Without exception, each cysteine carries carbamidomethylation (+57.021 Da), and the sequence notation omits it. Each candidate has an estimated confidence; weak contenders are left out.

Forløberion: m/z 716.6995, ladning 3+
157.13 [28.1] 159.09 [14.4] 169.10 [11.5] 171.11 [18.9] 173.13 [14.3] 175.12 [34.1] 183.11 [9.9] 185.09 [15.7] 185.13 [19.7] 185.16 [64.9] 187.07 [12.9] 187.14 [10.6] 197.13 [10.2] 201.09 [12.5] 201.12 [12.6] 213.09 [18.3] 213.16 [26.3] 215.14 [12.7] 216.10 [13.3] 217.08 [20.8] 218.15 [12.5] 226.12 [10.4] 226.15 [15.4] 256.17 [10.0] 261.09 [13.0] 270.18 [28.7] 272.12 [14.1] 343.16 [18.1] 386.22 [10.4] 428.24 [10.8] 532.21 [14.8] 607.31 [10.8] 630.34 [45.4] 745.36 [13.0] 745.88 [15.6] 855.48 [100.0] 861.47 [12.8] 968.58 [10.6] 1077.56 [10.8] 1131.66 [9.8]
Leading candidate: IVGLEM(+15.99)GADDYLPKPFNPR 0.90
PTMs: oxidation on M6; Chemical formula: C97H150N24O29S; Monoisotopic mass: 2147.0721 Da; Mass error: +2.1 ppm; Backbone bonds with an ion: 8 of 18; Protein: Two-component transcriptional regulator, winged helix family (ompR, Q1LM00); Organism: Cupriavidus metallidurans; Observed mass: 2147.077 Da
Ion assignments: [(175.12, "y1"), (386.22, "y3"), (630.34, "y5"), (855.48, "y7"), (428.24, "y7++"), (968.58, "y8"), (745.36, "y13++"), (213.16, "b2"), (270.18, "b3"), (185.16, "a2"), (171.11, "int GL"), (187.07, "int AD"), (226.15, "int PK")]

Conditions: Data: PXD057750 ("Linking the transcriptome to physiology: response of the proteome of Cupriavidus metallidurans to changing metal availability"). The specimen is from Cupriavidus metallidurans CH34. Enzyme: trypsin. How were the spectra acquired? On Orbitrap Exploris 480, using HCD.